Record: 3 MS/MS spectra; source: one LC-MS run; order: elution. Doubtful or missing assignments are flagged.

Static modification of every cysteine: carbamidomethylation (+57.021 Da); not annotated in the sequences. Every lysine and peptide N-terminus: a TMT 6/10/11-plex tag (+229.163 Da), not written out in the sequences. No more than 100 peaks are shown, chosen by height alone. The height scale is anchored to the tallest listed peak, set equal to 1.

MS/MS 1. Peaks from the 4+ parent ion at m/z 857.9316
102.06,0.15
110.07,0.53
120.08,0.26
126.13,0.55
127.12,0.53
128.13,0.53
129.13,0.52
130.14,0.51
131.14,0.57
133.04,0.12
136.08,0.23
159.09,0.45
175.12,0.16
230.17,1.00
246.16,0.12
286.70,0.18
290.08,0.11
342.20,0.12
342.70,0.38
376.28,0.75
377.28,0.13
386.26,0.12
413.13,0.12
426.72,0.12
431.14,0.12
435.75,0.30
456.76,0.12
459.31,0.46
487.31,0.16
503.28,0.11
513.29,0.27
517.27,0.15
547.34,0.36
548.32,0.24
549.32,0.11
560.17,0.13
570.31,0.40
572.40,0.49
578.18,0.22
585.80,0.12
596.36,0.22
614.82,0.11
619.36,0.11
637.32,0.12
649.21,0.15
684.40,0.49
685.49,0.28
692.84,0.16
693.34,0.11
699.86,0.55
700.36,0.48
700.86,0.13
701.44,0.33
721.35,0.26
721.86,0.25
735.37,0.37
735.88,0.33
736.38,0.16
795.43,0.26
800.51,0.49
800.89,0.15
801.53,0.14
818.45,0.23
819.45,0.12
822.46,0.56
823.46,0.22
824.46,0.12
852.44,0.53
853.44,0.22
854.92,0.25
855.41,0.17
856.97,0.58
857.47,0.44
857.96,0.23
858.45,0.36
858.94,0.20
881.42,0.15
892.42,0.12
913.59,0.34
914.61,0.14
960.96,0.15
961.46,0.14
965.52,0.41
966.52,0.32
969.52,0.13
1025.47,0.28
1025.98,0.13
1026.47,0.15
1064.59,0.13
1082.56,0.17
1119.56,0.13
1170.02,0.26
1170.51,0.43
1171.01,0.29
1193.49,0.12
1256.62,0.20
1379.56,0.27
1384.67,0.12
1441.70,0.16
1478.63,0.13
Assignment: GPEGPQGPP(+15.99)GHQGPP(+15.99)GPDECEILDIIM(+15.99)K
ID confidence: fair, 70%
Also possible: none
Explained peaks: E immonium at 102.06 | H immonium at 110.07 | reporter ion at 126.13 | reporter ion at 127.12 | reporter ion at 128.13 | reporter ion at 129.13 | reporter ion at 130.14 | reporter ion at 131.14 | C(cam) immonium at 133.04 | tag ion at 230.17 | ILD internal at 342.20 | y1 at 376.28 | y1+i at 377.28 | y2-64 at 459.31 | b3 at 513.29 | b4 at 570.31 | y3-64 at 572.40 | b12(2+) at 692.84 | b12(2+)+i at 693.34 | b13(2+) at 721.35 | b13(2+)+i at 721.86 | b6 at 795.43 | y5-64 at 800.51 | b7 at 852.44 | b7+i at 853.44 | b16(2+) at 854.92 | b16(2+)+i at 855.41 | y6-64 at 913.59 | b18(2+) at 960.96 | b18(2+)+i at 961.46 | b19(2+) at 1025.47 | b19(2+)+i at 1025.98 | b10 at 1119.56 | b21(2+) at 1170.02 | b11 at 1256.62 | b12 at 1384.67 | b13 at 1441.70

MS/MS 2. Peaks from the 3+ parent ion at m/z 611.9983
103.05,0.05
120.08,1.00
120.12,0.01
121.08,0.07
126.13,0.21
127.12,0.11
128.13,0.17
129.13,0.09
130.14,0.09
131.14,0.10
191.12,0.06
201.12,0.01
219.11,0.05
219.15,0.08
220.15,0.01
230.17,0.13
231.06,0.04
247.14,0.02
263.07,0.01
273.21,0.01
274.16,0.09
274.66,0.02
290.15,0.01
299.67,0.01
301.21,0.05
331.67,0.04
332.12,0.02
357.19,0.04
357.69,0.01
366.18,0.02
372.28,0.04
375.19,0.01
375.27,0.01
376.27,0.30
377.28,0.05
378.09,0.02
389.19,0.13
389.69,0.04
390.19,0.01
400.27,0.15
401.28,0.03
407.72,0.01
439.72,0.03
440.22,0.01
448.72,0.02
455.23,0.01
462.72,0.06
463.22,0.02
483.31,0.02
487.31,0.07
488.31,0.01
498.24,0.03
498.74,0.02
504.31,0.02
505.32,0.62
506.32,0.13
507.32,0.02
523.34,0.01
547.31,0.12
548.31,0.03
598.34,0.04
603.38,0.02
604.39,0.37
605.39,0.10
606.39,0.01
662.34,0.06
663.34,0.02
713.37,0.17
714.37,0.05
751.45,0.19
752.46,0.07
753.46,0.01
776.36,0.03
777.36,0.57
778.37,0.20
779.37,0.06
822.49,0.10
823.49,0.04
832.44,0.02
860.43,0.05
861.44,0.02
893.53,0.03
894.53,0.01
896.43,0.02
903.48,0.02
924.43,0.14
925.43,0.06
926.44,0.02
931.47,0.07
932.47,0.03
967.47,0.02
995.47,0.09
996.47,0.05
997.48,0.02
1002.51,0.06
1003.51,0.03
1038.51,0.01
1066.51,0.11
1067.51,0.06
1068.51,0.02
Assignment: no reliable match

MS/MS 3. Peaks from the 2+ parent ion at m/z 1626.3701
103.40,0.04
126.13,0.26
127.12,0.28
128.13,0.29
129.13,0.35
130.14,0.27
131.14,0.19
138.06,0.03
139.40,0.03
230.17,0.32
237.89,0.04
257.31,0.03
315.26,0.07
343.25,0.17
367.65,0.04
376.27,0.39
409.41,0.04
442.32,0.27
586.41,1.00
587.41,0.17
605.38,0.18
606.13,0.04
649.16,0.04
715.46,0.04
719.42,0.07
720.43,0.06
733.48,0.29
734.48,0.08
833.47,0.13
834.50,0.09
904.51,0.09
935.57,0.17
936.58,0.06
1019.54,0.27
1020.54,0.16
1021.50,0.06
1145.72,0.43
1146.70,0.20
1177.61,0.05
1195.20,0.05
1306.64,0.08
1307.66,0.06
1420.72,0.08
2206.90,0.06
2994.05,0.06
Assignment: IVYNNADGTEINEVEVDPITTFPLK at M+2
ID confidence: good, 95%
Also possible: none
Share of listed intensity explained: 85%
Backbone bonds with an ion: 14 of 24
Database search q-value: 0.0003
Source protein: Collagen alpha-1(XIV) chain (COL14A1, Q05707)
Residues the ladder does not order: G8-T9, I11-D17, P18-I19, P23-L24
Explained peaks: reporter ion at 126.13 | reporter ion at 127.12 | reporter ion at 128.13 | reporter ion at 129.13 | reporter ion at 130.14 | reporter ion at 131.14 | tag ion at 230.17 | a1 at 315.26 | b1 at 343.25 | y1 at 376.27 | b2 at 442.32 | y3 at 586.41 | y3+i at 587.41 | b3 at 605.38 | b4 at 719.42 | b4+i at 720.43 | y4 at 733.48 | y4+i at 734.48 | b5 at 833.47 | b6 at 904.51 | y6 at 935.57 | b7 at 1019.54 | b7+i at 1020.54 | y8 at 1145.72 | b9 at 1177.61 | b10 at 1306.64

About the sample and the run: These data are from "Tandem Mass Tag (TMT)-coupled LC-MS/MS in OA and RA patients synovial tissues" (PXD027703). This one is from Homo sapiens. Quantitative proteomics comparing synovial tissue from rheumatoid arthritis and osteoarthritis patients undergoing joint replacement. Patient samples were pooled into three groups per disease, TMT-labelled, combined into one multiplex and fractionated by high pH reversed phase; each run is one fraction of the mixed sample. Recorded for this sample: run type: fraction series; material: synovial tissue; mixed groups: rheumatoid arthritis pools and osteoarthritis pools; extract: high pH reversed-phase peptide fraction. Digest: trypsin. Fragment spectra were generated by HCD and measured on Q Exactive.